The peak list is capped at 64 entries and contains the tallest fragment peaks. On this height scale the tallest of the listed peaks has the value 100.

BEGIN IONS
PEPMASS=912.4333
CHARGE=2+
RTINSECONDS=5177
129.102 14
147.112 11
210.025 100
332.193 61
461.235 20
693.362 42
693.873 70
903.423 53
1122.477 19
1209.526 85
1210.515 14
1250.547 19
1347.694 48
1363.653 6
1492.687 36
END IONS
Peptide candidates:
#1 ELC(+57.02)REYAAEQIEGQK | very likely, 90%
Molecular formula: C76H122N22O28S
Theoretical neutral mass: 1822.8520 Da
Mass error: +0.0 ppm
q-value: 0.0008
From protein: Isoleucine--tRNA ligase (ileS, Q88Q92)
Taxon: Pseudomonas putida
Neutral mass: 1822.852 Da
Fragment matches:
129.10	y1-H2O+
147.11	y1+
332.19	y3+
461.24	y4+
903.42	precursor-H2O++
1122.48	b9+
1250.55	b10+
1363.65	b11+
1492.69	b12+

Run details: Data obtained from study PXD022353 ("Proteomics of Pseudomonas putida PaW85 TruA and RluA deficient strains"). Species: Pseudomonas putida KT2440. Digested with trypsin. Instrument used: LTQ Orbitrap XL.